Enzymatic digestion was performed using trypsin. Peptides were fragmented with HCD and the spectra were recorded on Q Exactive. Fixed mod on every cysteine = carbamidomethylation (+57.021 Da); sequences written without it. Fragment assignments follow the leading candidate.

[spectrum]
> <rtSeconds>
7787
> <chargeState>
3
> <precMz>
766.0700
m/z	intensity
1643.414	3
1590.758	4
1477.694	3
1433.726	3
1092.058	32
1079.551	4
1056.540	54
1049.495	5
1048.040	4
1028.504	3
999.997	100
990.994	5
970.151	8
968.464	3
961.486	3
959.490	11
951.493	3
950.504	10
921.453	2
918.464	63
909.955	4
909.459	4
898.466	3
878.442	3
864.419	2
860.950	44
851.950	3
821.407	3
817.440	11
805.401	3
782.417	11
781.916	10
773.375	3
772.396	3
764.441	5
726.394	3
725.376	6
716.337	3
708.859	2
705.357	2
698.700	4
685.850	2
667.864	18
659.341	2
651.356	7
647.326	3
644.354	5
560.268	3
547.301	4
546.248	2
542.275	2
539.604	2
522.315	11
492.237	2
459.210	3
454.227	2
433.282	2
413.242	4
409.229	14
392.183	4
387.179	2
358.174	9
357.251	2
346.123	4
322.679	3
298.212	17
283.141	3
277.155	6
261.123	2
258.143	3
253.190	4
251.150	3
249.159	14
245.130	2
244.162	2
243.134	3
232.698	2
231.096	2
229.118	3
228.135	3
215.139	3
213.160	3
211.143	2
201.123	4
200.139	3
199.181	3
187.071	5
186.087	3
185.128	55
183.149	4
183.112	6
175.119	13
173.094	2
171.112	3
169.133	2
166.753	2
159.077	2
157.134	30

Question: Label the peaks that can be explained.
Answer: y1 175.119; y3 409.229; y4 522.315; y5 651.356; y6 764.441; y8 950.504; y9 1079.551; y11^2 667.864; y12^2 725.376; y13^2 781.916; y14^2 817.440; y15^2 860.950; y16^2 918.464; y17^2 999.997; y18^2 1056.540; y19^2 1092.058; b2 185.128; b3 298.212; y15-H2O^2 851.950; y16-H2O^2 909.459; y16-NH3^2 909.955; y17-H2O^2 990.994; a2 157.134; internal SA 159.077; internal LP-CO 183.149; internal EG 187.071; internal LD-CO 201.123; internal LP 211.143; internal EL-CO 215.139; internal LD 229.118; internal EL 243.134; internal IY-CO 249.159; internal IY 277.155; internal IYD 392.183; y13^2 13C 782.417

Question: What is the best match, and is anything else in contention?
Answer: IAIYDSALDRVEGELELPHR, 99%

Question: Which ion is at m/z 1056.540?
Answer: m/z 1056.540 corresponds to y18^2, i.e. the last 18 residues (IYDSALDRVEGELELPHR), charge 2+.